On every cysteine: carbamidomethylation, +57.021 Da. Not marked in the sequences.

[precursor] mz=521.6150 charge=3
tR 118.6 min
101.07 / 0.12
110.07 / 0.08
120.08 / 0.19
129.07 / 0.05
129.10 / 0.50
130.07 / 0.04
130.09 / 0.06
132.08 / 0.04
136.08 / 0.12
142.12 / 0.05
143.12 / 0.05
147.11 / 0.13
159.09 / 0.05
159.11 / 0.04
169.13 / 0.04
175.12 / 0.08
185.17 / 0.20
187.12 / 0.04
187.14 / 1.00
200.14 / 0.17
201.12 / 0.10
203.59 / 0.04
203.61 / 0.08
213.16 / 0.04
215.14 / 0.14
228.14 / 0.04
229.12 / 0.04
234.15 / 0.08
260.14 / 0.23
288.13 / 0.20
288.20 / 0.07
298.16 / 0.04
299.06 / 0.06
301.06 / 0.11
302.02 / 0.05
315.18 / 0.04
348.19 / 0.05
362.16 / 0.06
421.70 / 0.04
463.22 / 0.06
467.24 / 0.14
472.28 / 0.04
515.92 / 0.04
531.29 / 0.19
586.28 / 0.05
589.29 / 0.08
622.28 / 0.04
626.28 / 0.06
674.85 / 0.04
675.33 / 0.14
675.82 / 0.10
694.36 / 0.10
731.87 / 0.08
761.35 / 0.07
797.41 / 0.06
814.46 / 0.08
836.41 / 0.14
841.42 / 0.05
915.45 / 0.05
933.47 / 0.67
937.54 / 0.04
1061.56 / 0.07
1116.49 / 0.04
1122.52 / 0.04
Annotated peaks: y1 (147.11), y2 (234.15), y4 (348.19), y5 (463.22), y6 (626.28), y8 (836.41), y9 (933.47), y9++ (467.24), y10 (1061.56), y10++ (531.29), y12++ (674.85), b2 (215.14), b8 (937.54), y1-H2O (129.10), y1-NH3 (130.09), y9-H2O (915.45), a2 (187.14), internal TW-CO (260.14), internal TW (288.13), internal WK (315.18), immonium Y (136.08), immonium W (159.09)
Top candidate: TITWKPPLYDGGSK
Confidence: firm, 99%
Error: +5.8 ppm | Share of listed intensity explained: 58% | Protein: Titin (TTN, Q8WZ42) | Protein positions: 15524-15537 | Species: Homo sapiens | Neutral mass: 1561.823 Da

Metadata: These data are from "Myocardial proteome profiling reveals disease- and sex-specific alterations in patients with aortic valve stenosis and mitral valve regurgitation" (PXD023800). organism=Homo sapiens. Cleavage enzyme: trypsin. Fragment ions were generated by HCD.